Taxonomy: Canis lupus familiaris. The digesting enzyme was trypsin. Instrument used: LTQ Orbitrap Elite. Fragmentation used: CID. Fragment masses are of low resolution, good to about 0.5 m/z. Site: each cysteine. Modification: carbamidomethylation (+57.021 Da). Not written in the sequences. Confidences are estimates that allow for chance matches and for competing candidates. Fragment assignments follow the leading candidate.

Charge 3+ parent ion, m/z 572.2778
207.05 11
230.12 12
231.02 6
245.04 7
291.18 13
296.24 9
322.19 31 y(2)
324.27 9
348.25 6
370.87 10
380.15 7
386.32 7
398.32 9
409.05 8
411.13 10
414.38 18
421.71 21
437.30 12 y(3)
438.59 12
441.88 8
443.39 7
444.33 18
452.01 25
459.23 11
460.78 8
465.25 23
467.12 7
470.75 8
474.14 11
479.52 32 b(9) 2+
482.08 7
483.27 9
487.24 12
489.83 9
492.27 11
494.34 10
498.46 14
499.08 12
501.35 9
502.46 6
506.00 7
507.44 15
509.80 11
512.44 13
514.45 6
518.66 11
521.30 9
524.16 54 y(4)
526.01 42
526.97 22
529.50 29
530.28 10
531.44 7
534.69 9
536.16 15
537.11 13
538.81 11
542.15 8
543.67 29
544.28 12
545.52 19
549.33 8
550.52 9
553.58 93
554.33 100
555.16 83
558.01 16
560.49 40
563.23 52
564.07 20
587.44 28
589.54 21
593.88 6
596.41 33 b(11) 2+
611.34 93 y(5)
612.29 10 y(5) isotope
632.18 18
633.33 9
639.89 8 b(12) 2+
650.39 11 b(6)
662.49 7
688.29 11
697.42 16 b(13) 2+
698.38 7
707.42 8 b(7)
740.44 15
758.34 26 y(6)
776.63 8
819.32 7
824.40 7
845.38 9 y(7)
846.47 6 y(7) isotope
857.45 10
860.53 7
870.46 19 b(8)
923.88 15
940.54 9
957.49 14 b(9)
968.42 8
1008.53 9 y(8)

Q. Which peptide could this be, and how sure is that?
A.
1. VNVHSIGYSFSSDFR | 0.99

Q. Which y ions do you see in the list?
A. y2, y3, y4, y5, y6, y7 and y8.

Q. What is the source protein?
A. Galectin (A0A8C0PTM7), residues 207 to 221; the same sequence is also encoded elsewhere (other genes: 8).

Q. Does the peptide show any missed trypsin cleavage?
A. Missed sites: 0.